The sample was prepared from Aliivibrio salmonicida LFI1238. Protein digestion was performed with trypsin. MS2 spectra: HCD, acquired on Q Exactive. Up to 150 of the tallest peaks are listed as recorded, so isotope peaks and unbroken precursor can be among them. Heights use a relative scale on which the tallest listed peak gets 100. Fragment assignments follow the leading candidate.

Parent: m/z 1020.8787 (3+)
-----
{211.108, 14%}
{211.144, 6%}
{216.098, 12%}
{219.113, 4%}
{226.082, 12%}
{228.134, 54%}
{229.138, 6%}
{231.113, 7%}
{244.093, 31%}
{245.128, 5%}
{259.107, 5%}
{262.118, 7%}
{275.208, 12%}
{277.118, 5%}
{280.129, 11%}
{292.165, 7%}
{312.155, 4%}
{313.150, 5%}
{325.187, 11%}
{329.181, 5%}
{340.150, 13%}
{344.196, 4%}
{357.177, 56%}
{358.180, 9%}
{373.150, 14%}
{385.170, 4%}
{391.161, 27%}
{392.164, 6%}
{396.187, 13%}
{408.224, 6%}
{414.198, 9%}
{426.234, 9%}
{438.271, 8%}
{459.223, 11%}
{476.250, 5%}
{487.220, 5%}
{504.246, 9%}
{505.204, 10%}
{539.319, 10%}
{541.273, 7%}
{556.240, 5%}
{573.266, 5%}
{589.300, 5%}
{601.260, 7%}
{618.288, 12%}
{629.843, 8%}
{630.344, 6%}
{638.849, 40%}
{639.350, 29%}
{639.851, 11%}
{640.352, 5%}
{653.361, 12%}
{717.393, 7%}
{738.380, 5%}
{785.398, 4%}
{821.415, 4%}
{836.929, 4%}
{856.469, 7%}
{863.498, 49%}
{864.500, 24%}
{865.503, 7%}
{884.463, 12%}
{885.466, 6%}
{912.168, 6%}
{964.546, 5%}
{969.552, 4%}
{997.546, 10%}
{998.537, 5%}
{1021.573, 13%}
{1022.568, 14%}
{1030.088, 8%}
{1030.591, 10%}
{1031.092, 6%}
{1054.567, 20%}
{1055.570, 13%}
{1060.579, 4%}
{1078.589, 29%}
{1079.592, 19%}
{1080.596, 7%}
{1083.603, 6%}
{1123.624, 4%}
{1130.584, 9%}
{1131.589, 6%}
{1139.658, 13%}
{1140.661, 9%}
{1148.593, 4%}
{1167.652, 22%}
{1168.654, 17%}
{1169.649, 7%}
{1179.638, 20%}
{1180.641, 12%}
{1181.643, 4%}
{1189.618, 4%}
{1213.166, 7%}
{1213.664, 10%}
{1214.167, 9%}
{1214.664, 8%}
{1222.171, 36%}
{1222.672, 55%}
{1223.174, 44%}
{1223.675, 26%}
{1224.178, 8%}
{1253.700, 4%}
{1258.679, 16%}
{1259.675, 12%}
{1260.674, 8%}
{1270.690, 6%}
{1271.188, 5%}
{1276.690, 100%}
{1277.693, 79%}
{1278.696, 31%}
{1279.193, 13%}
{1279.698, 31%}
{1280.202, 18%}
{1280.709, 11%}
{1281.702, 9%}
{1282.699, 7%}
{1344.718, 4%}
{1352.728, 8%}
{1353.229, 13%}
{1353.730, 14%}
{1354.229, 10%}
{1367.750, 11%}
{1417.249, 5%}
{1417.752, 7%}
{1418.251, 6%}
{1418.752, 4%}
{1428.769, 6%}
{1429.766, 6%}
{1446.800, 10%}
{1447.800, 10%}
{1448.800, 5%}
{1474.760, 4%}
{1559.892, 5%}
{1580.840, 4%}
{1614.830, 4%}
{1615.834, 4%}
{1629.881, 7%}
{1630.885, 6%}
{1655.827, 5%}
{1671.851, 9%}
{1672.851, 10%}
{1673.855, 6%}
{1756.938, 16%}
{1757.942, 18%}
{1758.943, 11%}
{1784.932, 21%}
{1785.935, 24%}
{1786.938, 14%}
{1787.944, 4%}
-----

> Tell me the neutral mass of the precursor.
3059.614 Da; that is (m/z − 1.00728) times 3.

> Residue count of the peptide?
28 residues long.

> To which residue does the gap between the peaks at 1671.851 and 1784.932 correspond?
For a gap of 113.081, the match is leucine or isoleucine (L/I), with residue mass 113.084.

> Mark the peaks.
275.208 = y2 +KK, 438.271 = y3 +Y, 539.319 = y4 +T, 653.361 = y5 +N, 863.498 = y7 +PL, 964.546 = y8 +T, 1078.589 = y10 +GG, 1179.638 = y11 +T, 1276.690 = y12 +P, 638.849 = y12²⁺, 1446.800 = y14 +GL, 1559.892 = y15 +L, 1030.088 = y19²⁺, 1222.171 = y23²⁺, 1352.728 = y25²⁺ +FN, 1417.249 = y26²⁺ +E, 228.134 = b2 +IN, 357.177 = b3 +E, 504.246 = b4 +F, 618.288 = b5 +N, 1614.830 = b14, 1671.851 = b15 +G, 1784.932 = b16 +L, 1060.579 = y10-H2O, 1258.679 = y12-H2O, 629.843 = y12-H2O²⁺, 1213.166 = y23-H2O²⁺, 1270.690 = y24-NH3²⁺, 211.108 = b2-NH3, 340.150 = b3-NH3, 487.220 = b4-NH3, 601.260 = b5-NH3, 884.463 = b16-NH3²⁺, 329.181 = a3, 476.250 = a4, 1756.938 = a16, 211.144 = LP internal, 216.098 = NT internal, 226.082 = NE-H2O internal, 244.093 = NE internal, 245.128 = PF internal, 259.107 = EF-H2O internal, 262.118 = FN internal, 277.118 = EF internal, 292.165 = YK internal, 313.150 = NPT internal, 325.187 = PLN internal, 344.196 = PFV internal, 373.150 = NEF-H2O internal, 385.170 = PTAD internal, 391.161 = NEF internal, 414.198 = PTGGT internal, 426.234 = TPLN internal, 505.204 = NEFN internal, 541.273 = PTADR internal, 589.300 = PLNTY internal, 717.393 = PLNTYK internal, 229.138 = b2 M+1, 358.180 = b3 M+1, 392.164 = NEF internal M+1, 630.344 = y12-H2O²⁺ M+1, 639.350 = y12²⁺ M+1, 639.851 = y12²⁺ M+2, 640.352 = y12²⁺ M+3, 864.500 = y7 M+1, 865.503 = y7 M+2, 1030.591 = y19²⁺ M+1, 1031.092 = y19²⁺ M+2, 1079.592 = y10 M+1, 1080.596 = y10 M+2, 1180.641 = y11 M+1, 1181.643 = y11 M+2, 1213.664 = y23-H2O²⁺ M+1, 1214.167 = y23-H2O²⁺ M+2, 1214.664 = y23-H2O²⁺ M+3, 1222.672 = y23²⁺ M+1, 1223.174 = y23²⁺ M+2, 1223.675 = y23²⁺ M+3, 1259.675 = y12-H2O M+1, 1260.674 = y12-H2O M+2, 1271.188 = y24-NH3²⁺ M+1, 1277.693 = y12 M+1, 1278.696 = y12 M+2, 1279.698 = y12 M+3, 1353.229 = y25²⁺ M+1, 1353.730 = y25²⁺ M+2, 1354.229 = y25²⁺ M+3, 1417.752 = y26²⁺ M+1, 1418.251 = y26²⁺ M+2, 1418.752 = y26²⁺ M+3, 1447.800 = y14 M+1, 1448.800 = y14 M+2, 1615.834 = b14 M+1, 1672.851 = b15 M+1, 1673.855 = b15 M+2, 1757.942 = a16 M+1, 1758.943 = a16 M+2, 1785.935 = b16 M+1, 1786.938 = b16 M+2, 1787.944 = b16 M+3

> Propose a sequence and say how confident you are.
INEFNPTADRPFVLGLPTGGTPLNTYKK
Confidence: 99%
Other candidates: none found

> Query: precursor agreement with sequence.
The calculated m/z equals 1020.8766; accordingly, the error equals +2.0 ppm.

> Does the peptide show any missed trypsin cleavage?
1 found, after K27.